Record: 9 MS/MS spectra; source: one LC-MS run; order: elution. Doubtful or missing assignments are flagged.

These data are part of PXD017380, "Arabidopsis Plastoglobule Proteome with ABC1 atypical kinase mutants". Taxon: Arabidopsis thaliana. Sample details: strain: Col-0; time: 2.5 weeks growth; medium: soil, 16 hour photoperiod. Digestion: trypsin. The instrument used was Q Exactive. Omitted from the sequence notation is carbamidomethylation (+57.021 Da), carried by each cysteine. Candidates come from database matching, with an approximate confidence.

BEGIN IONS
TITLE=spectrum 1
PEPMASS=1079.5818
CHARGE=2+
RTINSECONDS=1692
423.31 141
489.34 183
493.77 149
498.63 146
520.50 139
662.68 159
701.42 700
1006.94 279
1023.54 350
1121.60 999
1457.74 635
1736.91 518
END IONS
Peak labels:
mz,ion
489.34,y4
701.42,y6
1121.60,y10
1457.74,b14
Leading candidate: IPVISNVDAQPHADPDTIKK, 60%

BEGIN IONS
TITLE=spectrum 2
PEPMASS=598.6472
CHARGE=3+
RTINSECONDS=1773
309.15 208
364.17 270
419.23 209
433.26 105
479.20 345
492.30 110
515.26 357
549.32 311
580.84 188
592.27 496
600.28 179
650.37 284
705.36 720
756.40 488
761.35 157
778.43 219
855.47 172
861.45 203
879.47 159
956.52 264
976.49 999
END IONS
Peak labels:
mz,ion
364.17,y3
479.20,y4
592.27,y5
705.36,y6
433.26,b3
976.49,b9
Leading candidate: YIRPSGTSNILIDCGK, 90%
Modified residues: only the fixed ones | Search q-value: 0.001

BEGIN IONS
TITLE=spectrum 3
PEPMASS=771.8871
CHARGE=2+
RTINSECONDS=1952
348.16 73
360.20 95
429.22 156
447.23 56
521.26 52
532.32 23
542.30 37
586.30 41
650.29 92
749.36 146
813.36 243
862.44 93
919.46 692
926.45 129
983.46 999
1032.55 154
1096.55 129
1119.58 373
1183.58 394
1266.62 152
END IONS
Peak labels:
mz,ion
521.26,y4
650.29,y5
813.36,y6
926.45,y7
983.46,y8
1096.55,y9
1183.58,y10
360.20,b3
447.23,b4
749.36,y6-CH4SO
862.44,y7-CH4SO
919.46,y8-CH4SO
1032.55,y9-CH4SO
1119.58,y10-CH4SO
1266.62,y11-CH4SO
429.22,b4-H2O
542.30,b5-H2O
348.16,internal-LM[Oxidation]S
Leading candidate: VLM[Oxidation]SIGLYEM[Oxidation]AQR, 99%
Modified residues: oxidation on M3 and oxidation on M10 | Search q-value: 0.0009

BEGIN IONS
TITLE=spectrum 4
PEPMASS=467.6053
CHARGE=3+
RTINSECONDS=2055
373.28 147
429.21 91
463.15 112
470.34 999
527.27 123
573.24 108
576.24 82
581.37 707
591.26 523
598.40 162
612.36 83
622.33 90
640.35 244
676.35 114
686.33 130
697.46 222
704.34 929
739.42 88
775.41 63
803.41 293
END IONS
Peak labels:
mz,ion
373.28,y3
470.34,y4
598.40,y5
697.46,y6
591.26,b4
704.34,b5
803.41,b6
581.37,y5-NH3
640.35,b5-CH4SO
686.33,b5-H2O
739.42,b6-CH4SO
676.35,a5
Leading candidate: KM[Oxidation]WELVQPLLK, 99%
Modified residues: oxidation on M2 | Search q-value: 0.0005 | Source protein: Nucleic acid-binding, OB-fold-like protein (F24G16.250, Q9M1X8)

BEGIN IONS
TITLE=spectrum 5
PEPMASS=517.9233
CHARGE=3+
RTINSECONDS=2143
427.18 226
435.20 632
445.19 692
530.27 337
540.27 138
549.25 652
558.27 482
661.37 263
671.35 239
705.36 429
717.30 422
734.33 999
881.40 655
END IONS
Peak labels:
mz,ion
435.20,y4
549.25,y5
734.33,y7
881.40,y8
445.19,b4
558.27,b5
671.35,b6
717.30,y7-NH3
427.18,b4-H2O
540.27,b5-H2O
Leading candidate: LDTDILFGQNAGCK, 90%
Modified residues: only the fixed ones | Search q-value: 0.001

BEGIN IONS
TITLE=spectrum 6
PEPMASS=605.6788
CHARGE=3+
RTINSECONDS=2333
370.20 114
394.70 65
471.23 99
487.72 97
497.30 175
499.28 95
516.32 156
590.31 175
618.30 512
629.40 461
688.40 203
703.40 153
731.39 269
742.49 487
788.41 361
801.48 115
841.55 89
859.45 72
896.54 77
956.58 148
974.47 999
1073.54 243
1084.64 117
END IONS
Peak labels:
mz,ion
516.32,y4
629.40,y5
742.49,y6
841.55,y7
956.58,y8
1084.64,y10
471.23,b5
618.30,b6
731.39,b7
788.41,b8
394.70,b8^2+
859.45,b9
974.47,b10
1073.54,b11
499.28,y4-NH3
590.31,a6
703.40,a7
Leading candidate: RAEGGFLGADVILQQLK, 99%
Modified residues: none | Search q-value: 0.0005

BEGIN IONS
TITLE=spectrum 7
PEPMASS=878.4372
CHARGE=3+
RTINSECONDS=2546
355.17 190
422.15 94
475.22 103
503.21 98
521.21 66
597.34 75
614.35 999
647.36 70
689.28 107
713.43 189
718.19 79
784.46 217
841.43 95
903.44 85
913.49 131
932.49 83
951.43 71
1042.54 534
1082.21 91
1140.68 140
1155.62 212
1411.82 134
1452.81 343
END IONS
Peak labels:
mz,ion
614.35,y5
713.43,y6
784.46,y7
913.49,y8
1042.54,y9
1155.62,y10
1452.81,y13
422.15,b3
951.43,b8
503.21,b4-H2O
689.28,b6-H2O
Leading candidate: EEYVEGMLETPTVIEEAVPEQLK, 90%
Modified residues: none | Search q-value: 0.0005

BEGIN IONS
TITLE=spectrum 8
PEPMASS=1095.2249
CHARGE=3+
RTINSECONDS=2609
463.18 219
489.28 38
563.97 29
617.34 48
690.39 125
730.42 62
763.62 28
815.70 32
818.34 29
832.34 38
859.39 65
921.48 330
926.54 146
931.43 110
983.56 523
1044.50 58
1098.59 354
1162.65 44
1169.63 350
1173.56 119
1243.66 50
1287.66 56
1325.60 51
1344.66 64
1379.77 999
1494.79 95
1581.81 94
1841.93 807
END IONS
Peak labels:
mz,ion
489.28,y5
617.34,y6
730.42,y7
926.54,y9
983.56,y10
1098.59,y11
1169.63,y12
1379.77,y14
690.39,y14^2+
1494.79,y15
1841.93,y18
921.48,y18^2+
818.34,b8
931.43,b9
1044.50,b10
463.18,internal-PYSD
Leading candidate: VLDACGSDIIELGVPYSDPLADGPVIQAAATR, 90%
Modified residues: only the fixed ones | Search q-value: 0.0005

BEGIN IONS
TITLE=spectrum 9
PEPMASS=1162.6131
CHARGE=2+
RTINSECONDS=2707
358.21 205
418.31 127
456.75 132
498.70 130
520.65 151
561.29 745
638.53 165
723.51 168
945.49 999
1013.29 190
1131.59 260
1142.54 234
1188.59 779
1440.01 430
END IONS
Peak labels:
mz,ion
561.29,y5
945.49,y9
1188.59,y11
358.21,b3
Leading candidate: MLLLYFNQIGWPSSLPTSEK, 60%